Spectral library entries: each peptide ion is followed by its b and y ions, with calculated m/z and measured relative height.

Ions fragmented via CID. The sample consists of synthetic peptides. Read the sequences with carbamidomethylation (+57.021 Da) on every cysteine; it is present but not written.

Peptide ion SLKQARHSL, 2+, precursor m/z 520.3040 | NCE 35
201.12 / 0.036 b(2), 219.13 / 0.100 y(2), 329.22 / 0.087 b(3), 356.19 / 0.080 y(3), 356.20 / 0.080 y(6)++
411.24 / 1.000 b(7)++, 420.25 / 0.968 y(7)++, 454.76 / 0.859 b(8)++, 457.28 / 0.343 b(4), 476.79 / 0.271 y(8)++
512.29 / 0.484 y(4), 528.31 / 0.029 b(5), 583.33 / 0.523 y(5), 684.42 / 0.191 b(6), 711.39 / 0.865 y(6)
821.47 / 0.188 b(7), 839.48 / 0.229 y(7), 908.51 / 0.013 b(8)

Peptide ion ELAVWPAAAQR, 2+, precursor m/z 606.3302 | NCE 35
175.12 / 0.007 y(1), 243.13 / 0.059 b(2), 303.18 / 0.017 y(2), 307.17 / 0.005 y(6)++, 314.17 / 0.141 b(3)
374.21 / 0.071 y(3), 400.21 / 0.095 y(7)++, 413.24 / 0.248 b(4), 445.25 / 0.037 y(4), 449.75 / 0.021 y(8)++
485.27 / 0.048 y(9)++, 516.29 / 0.027 y(5), 599.32 / 0.212 b(5), 613.34 / 1.000 y(6), 696.37 / 0.021 b(6)
767.41 / 0.020 b(7), 799.42 / 0.955 y(7), 838.45 / 0.035 b(8), 898.49 / 0.157 y(8), 909.48 / 0.017 b(9)
969.53 / 0.088 y(9), 1037.54 / 0.015 b(10), 1082.61 / 0.003 y(10)

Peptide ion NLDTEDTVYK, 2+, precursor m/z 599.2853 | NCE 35
228.13 / 0.203 b(2), 310.18 / 0.053 y(2), 313.16 / 0.001 y(5)++, 343.16 / 0.045 b(3), 409.24 / 0.015 y(3)
428.21 / 0.008 y(7)++, 444.21 / 0.049 b(4), 485.72 / 0.005 y(8)++, 510.29 / 0.030 y(4), 542.26 / 0.069 y(9)++
573.25 / 0.025 b(5), 625.32 / 0.070 y(5), 688.28 / 0.021 b(6), 754.36 / 0.090 y(6), 789.33 / 0.008 b(7)
855.41 / 0.233 y(7), 888.39 / 0.025 b(8), 970.44 / 1.000 y(8), 1051.46 / 0.020 b(9), 1083.52 / 0.008 y(9)

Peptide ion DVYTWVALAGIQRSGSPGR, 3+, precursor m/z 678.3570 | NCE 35
215.10 / 0.041 b(2), 232.14 / 0.003 y(2), 237.13 / 0.010 y(5)++, 329.19 / 0.018 y(3), 358.69 / 0.083 y(7)++
378.17 / 0.037 b(3), 416.23 / 0.017 y(4), 422.72 / 0.081 y(8)++, 473.25 / 0.062 y(5), 479.21 / 0.274 b(4)
479.26 / 0.274 y(9)++, 507.78 / 0.446 y(10)++, 543.29 / 0.313 y(11)++, 560.28 / 0.113 y(6), 599.84 / 0.204 y(12)++
635.35 / 0.390 y(13)++, 665.29 / 0.074 b(5), 684.89 / 0.083 y(14)++, 716.38 / 0.015 y(7), 737.40 / 0.134 b(13)++
764.36 / 0.084 b(6), 777.93 / 0.312 y(15)++, 780.91 / 0.050 b(14)++, 809.42 / 0.049 b(15)++, 828.45 / 0.371 y(16)++
835.40 / 0.063 b(7), 844.44 / 0.029 y(8), 852.94 / 0.019 b(16)++, 901.47 / 0.143 b(17)++, 909.98 / 1.000 y(17)++
948.48 / 0.058 b(8), 957.52 / 0.008 y(9), 959.52 / 0.018 y(18)++, 1014.54 / 0.003 y(10), 1019.52 / 0.156 b(9)
1076.54 / 0.030 b(10), 1085.58 / 0.003 y(11), 1189.63 / 0.016 b(11), 1198.67 / 0.001 y(12), 1269.70 / 0.001 y(13)
1317.68 / 0.005 b(12), 1473.78 / 0.001 b(13), 1801.92 / 0.001 b(17)

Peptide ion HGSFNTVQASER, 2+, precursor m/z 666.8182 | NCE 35
195.09 / 0.229 b(2), 282.12 / 0.051 b(3), 304.16 / 0.031 y(2), 345.18 / 0.006 y(6)++, 372.18 / 0.007 b(7)++
391.19 / 0.138 y(3), 429.19 / 0.079 b(4), 436.21 / 0.002 b(8)++, 462.23 / 0.290 y(4), 515.24 / 0.019 b(10)++
526.26 / 0.058 y(9)++, 543.23 / 0.181 b(5), 590.29 / 0.443 y(5), 598.29 / 0.090 y(11)++, 644.28 / 0.154 b(6)
689.36 / 0.355 y(6), 743.35 / 0.131 b(7), 790.41 / 0.379 y(7), 871.41 / 0.145 b(8), 904.45 / 0.577 y(8)
942.44 / 0.116 b(9), 1029.47 / 0.037 b(10), 1051.52 / 0.430 y(9), 1138.55 / 1.000 y(10), 1158.52 / 0.120 b(11)
1195.57 / 0.694 y(11)

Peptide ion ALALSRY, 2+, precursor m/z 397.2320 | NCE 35
182.08 / 0.048 y(1), 185.13 / 0.389 b(2), 256.17 / 0.184 b(3), 269.65 / 0.002 y(4)++, 305.17 / 0.044 y(5)++
306.70 / 0.019 b(6)++, 338.18 / 0.027 y(2), 361.71 / 0.020 y(6)++, 369.25 / 0.153 b(4), 425.21 / 0.274 y(3)
456.28 / 0.018 b(5), 538.30 / 0.275 y(4), 609.34 / 1.000 y(5), 612.38 / 0.093 b(6), 722.42 / 0.005 y(6)